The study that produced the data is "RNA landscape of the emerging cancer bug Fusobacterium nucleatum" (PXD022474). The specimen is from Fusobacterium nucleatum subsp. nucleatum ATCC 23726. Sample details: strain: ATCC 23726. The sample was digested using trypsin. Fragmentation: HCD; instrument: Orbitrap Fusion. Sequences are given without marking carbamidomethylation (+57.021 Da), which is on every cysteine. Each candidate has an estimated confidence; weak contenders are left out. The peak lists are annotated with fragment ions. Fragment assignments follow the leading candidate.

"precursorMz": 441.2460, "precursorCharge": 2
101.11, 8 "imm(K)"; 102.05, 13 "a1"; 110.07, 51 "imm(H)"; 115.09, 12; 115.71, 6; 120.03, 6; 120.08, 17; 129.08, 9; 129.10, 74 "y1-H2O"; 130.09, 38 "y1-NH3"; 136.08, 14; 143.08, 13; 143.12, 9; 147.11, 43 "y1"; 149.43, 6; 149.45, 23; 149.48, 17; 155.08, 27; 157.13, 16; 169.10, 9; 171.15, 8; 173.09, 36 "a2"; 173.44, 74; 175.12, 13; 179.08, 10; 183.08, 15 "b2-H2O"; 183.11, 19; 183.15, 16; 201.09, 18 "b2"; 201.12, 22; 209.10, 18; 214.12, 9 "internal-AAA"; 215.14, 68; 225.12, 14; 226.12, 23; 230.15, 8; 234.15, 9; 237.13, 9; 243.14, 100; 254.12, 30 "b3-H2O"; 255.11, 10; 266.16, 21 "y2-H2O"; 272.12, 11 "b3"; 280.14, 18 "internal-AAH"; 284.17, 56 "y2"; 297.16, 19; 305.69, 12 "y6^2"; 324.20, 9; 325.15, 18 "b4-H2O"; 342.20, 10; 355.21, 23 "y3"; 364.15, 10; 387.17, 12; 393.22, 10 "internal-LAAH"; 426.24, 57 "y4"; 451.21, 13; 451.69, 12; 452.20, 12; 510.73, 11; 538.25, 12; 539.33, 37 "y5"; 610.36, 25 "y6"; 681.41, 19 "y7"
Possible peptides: {"EAAALAAHK": 0.99}
Monoisotopic mass: 880.4767 Da
Mass error: +0.9 ppm
Share of listed intensity explained: 47%
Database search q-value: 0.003
Protein's organism: Fusobacterium nucleatum
Neutral mass: 880.477 Da
Order not shown by the fragments: E1-A2